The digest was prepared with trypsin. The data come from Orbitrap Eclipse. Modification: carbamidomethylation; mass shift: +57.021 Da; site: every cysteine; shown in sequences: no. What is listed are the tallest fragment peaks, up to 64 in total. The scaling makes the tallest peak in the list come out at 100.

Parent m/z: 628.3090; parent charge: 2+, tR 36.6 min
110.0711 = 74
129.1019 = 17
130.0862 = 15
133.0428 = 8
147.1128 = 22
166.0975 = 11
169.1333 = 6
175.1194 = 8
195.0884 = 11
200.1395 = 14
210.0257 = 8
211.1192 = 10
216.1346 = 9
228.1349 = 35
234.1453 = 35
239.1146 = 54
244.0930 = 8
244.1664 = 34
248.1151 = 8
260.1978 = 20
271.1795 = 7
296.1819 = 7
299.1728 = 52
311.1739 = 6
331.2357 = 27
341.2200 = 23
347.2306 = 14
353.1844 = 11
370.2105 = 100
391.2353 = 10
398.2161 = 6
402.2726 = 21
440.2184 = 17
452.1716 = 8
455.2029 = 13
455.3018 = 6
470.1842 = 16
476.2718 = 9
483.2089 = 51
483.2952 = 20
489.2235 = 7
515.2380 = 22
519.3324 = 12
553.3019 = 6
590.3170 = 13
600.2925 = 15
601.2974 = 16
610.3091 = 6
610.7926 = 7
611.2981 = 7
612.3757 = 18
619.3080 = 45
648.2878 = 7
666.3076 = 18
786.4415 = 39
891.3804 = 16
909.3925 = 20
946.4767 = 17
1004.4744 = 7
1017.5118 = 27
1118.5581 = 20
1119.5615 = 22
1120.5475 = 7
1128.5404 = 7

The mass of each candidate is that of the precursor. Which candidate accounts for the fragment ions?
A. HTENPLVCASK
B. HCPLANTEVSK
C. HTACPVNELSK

The answer is HTACPVNELSK, option C. Count the b and y ions that match: 5 for A, 3 for B and 14 for C.

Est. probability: 0.99
Marked peaks: 147.1128 [y1], 234.1453 [y2], 347.2306 [y3], 476.2718 [y4], 590.3170 [y5], 786.4415 [y7], 946.4767 [y8], 1017.5118 [y9], 1118.5581 [y10], 239.1146 [b2], 470.1842 [b4], 666.3076 [b6], 909.3925 [b8], 455.2029 [b8^2], 129.1019 [y1-H2O], 130.0862 [y1-NH3], 216.1346 [y2-H2O], 452.1716 [b4-H2O], 648.2878 [b6-H2O], 891.3804 [b8-H2O], 1004.4744 [b9-H2O], 211.1192 [a2], 619.3080 [p-H2O^2], 244.0930 [internal NE], 311.1739 [internal PVN], 440.2184 [internal PVNE], 553.3019 [internal PVNEL], 110.0711 [immonium H], 133.0428 [immonium C(cam)], 1119.5615 [y10 iso1]